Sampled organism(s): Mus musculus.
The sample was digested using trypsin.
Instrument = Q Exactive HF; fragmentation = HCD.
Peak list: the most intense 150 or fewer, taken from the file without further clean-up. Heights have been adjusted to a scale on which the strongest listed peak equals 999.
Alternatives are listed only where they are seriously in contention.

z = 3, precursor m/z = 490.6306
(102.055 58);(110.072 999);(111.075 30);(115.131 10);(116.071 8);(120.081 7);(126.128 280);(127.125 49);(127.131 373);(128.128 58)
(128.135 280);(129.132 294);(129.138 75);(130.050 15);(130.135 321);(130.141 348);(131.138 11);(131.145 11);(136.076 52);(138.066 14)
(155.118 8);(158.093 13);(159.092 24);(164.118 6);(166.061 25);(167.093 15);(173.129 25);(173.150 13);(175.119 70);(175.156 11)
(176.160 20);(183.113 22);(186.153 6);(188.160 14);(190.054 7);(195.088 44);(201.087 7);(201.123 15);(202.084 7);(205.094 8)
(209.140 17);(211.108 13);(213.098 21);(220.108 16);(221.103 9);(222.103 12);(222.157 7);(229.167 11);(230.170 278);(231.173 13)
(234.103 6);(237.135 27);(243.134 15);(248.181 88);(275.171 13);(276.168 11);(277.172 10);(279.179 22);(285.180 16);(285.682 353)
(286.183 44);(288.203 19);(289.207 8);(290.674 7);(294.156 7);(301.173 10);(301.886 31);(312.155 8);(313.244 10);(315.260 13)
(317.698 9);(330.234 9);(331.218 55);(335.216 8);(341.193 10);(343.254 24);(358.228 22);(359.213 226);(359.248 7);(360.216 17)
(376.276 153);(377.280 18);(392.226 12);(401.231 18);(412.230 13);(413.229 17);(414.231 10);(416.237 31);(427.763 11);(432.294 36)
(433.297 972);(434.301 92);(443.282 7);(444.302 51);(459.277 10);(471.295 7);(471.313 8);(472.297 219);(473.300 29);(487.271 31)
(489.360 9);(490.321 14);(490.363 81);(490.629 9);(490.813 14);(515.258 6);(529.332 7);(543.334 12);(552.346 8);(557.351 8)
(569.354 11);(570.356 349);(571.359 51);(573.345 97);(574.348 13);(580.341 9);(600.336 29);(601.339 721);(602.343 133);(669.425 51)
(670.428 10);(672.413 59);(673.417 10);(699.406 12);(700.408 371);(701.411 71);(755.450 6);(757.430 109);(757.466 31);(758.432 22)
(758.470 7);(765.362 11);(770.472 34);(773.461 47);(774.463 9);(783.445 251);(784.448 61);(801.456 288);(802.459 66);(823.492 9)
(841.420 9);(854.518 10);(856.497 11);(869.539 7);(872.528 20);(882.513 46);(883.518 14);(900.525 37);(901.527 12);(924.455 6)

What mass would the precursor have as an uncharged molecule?
1468.870 Da, from (m/z − 1.00728) × 3.

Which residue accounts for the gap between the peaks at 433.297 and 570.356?
Observed 137.059, residue mass 137.059, matched to histidine (H).

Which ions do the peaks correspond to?
376.276 [y1]; 433.297 [y2]; 570.356 [y3]; 285.682 [y3^2+]; 669.425 [y4]; 335.216 [y4^2+]; 770.472 [y5]; 869.539 [y6]; 359.213 [b1]; 472.297 [b2]; 601.339 [b3]; 700.408 [b4]; 801.456 [b5]; 900.525 [b6]; 359.248 [y1-17]; 552.346 [y3-18]; 783.445 [b5-18]; 882.513 [b6-18]; 331.218 [a1]; 444.302 [a2]; 573.345 [a3]; 672.413 [a4]; 773.461 [a5]; 872.528 [a6]; 490.629 [parent^3+]; 167.093 [internal HG-28]; 173.129 [internal VT-28]; 183.113 [internal VT-18]; 195.088 [internal HG]; 201.123 [internal VT]; 209.140 [internal VH-28]; 237.135 [internal VH]; 243.134 [internal IE]; 294.156 [internal VHG]; 102.055 [imm. E]; 110.072 [imm. H]; 230.170 [intact tag]; 126.128 [reporter]; 127.125 [reporter]; 127.131 [reporter]; 128.128 [reporter]; 128.135 [reporter]; 129.132 [reporter]; 129.138 [reporter]; 130.135 [reporter]; 130.141 [reporter]; 131.138 [reporter]; 131.145 [reporter]; 111.075 [imm. H isotope]; 231.173 [intact tag isotope]; 286.183 [y3^2+ isotope]; 360.216 [b1 isotope]; 377.280 [y1 isotope]; 434.301 [y2 isotope]; 473.300 [b2 isotope]; 571.359 [y3 isotope]; 574.348 [a3 isotope]; 602.343 [b3 isotope]; 670.428 [y4 isotope]; 673.417 [a4 isotope]; 701.411 [b4 isotope]; 774.463 [a5 isotope]; 784.448 [b5-18 isotope]; 802.459 [b5 isotope]; 883.518 [b6-18 isotope]; 901.527 [b6 isotope]

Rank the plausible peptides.
1. (tmt)-EIEVTVHGK(tmt) 99%